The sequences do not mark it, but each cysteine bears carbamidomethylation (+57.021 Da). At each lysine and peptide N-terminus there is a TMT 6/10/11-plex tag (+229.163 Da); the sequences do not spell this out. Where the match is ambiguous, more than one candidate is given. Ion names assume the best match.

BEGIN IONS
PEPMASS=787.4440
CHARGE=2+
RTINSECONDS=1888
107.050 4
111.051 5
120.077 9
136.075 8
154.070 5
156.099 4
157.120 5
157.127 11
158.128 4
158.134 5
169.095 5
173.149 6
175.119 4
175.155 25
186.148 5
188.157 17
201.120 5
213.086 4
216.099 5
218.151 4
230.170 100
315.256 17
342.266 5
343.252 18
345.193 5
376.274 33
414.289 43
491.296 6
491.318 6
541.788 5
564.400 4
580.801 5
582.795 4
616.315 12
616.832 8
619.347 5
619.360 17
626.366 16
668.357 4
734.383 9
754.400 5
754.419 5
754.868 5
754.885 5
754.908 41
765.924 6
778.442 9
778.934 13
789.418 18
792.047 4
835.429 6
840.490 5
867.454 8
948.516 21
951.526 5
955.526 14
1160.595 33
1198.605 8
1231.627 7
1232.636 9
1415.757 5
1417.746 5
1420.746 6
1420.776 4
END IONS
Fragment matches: 376.274 y1 | 491.296 y2 | 619.360 y3 | 734.383 y4 | 835.429 y5 | 948.516 y6 | 1160.595 y8 | 580.801 y8^2 | 1231.627 y9 | 616.315 y9^2 | 343.252 b1 | 414.289 b2 | 626.366 b4 | 840.490 b6 | 955.526 b7 | 1198.605 b9 | 315.256 a1 | 778.442 precursor-18^2 | 778.934 precursor-17^2 | 169.095 internal AP | 213.086 internal PD | 230.170 tag ion | 1232.636 y9 M+1
Top candidate: IAPDLTDQDK, 0.99
PTMs: only the fixed ones
Elemental formula: C63[13C]8H118N14[15N]2O23
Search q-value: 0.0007
Protein match: DHO_dh domain-containing protein (HaLaN_02892, A0A699YJC1)
Position in protein: 15-24
Neutral mass: 1572.873 Da
Residues whose order the peaks leave open: P3-D4

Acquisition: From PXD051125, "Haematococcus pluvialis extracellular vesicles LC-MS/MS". Digestion was done with trypsin.